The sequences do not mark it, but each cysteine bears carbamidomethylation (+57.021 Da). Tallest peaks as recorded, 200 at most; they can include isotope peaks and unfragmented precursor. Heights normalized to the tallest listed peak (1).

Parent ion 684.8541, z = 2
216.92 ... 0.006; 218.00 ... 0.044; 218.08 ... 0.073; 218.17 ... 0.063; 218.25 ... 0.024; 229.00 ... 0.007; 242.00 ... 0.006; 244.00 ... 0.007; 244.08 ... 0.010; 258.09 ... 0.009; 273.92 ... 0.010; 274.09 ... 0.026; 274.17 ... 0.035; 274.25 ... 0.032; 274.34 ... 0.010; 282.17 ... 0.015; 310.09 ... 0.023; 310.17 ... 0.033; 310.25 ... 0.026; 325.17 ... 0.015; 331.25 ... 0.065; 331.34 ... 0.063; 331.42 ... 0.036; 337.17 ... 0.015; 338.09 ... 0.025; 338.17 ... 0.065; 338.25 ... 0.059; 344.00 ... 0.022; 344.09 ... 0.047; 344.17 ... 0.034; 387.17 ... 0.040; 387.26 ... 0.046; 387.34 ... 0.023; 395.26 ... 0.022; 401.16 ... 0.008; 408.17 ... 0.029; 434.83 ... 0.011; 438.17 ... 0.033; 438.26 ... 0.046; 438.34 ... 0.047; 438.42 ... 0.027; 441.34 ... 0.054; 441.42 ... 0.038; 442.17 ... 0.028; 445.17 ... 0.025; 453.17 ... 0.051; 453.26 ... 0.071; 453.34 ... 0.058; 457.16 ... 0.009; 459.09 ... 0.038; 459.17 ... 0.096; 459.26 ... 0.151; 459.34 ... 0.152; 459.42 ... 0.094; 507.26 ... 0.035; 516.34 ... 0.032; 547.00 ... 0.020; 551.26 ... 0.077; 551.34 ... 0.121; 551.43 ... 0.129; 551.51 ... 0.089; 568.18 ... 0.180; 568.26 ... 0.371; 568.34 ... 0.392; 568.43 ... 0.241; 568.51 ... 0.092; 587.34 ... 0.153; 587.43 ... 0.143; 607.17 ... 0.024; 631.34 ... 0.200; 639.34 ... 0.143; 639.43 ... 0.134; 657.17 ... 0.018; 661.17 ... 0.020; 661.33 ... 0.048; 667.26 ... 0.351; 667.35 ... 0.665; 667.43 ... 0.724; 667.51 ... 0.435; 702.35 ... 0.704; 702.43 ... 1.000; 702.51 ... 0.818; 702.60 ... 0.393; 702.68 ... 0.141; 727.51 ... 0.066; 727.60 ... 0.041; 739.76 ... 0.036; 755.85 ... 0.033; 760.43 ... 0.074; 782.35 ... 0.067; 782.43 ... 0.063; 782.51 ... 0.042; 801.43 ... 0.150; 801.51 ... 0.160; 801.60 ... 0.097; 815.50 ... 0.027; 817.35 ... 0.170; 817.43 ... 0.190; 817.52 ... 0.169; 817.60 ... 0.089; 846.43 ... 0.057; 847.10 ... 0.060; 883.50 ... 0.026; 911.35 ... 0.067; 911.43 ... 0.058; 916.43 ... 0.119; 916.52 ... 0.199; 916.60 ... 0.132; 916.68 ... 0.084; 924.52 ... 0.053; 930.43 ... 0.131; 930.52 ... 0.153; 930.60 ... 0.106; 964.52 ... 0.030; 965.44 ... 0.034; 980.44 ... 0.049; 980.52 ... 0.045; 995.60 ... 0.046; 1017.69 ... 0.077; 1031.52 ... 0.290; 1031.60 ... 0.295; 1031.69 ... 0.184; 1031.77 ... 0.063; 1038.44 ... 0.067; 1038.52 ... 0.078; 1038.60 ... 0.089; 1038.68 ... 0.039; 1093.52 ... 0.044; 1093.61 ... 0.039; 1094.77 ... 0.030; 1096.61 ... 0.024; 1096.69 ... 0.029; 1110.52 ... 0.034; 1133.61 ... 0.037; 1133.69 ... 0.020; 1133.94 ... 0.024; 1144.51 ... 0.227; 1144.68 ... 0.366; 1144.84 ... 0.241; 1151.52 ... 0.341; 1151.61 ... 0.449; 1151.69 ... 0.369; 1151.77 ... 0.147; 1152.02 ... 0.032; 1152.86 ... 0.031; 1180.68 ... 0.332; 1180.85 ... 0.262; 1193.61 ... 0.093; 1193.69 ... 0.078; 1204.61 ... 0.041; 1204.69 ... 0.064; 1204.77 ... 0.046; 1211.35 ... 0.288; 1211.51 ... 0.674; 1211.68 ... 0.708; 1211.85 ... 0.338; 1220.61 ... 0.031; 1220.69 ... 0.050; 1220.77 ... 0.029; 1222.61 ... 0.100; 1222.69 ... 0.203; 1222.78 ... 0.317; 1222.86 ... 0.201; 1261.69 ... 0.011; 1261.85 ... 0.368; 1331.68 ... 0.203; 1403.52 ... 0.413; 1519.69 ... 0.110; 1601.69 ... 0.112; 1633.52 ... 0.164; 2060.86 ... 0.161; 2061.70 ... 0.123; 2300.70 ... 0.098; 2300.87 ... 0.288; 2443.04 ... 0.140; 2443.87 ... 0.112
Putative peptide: (pyro)-QLIDDVDQQIAK [90%]
Formula: C59H97N15O22
Theoretical neutral mass: 1367.6933 Da
Bond coverage: 10 of 11
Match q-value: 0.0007
Protein: Phosphoenolpyruvate-protein phosphotransferase (ptsI, A0AAE2EHF9)
Location: 32-43
Precursor neutral mass: 1367.694 Da
Stretches of unproven order: Q1-L2
Peak labels:
  218.08 y2
  310.17 a3
  331.25 y3
  338.17 b3
  441.34 y4-H2O
  453.26 b4
  459.34 y4
  516.34 y9++
  551.43 b5-NH3
  568.34 b5
  587.34 y5
  639.34 a6
  667.43 b6
  702.43 y6
  782.35 b7
  801.51 y7
  916.52 y8
  1031.60 y9
  1038.60 b9
  1133.61 b10-H2O
  1144.68 y10
  1151.61 b10
  1204.69 b11-H2O
  1222.78 b11

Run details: The study's record names Mycoplasmoides genitalium G37 and Mycoplasma mycoides subsp. capri str. GM12. Experimental condition: strain: JCVI-Syn3A; material: membrane-enriched cell fraction; genotype: synthetic minimal genome; medium: SP4 medium with 3 mg/mL maltose; time: stationary phase; extract: trypsin/Lys-C digest, C18 cleanup. The proteins had been digested by trypsin. The mass spectrometer used for acquisition was LTQ Orbitrap Velos Pro. Fragment m/z values are accurate only to about 0.5.